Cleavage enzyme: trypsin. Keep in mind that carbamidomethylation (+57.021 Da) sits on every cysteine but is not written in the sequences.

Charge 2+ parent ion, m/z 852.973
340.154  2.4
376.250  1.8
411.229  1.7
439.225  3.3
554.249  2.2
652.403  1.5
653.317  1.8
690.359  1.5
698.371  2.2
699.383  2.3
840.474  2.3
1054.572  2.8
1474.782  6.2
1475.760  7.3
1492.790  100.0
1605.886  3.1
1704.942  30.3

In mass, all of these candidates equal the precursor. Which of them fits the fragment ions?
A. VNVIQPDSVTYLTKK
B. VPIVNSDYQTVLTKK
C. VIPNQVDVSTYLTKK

Answer C: VIPNQVDVSTYLTKK.

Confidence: 0.99
Ions assigned:
- y3, 376.250
- PNQV internal, 439.225
- PNQVD internal, 554.249
- y5, 652.403
- PNQVDV internal, 653.317
- y12(2+), 698.371
- y7, 840.474
- y9, 1054.572
- y13-H2O, 1474.782
- y13-NH3, 1475.760
- y13, 1492.790
- y14, 1605.886
- p, 1704.942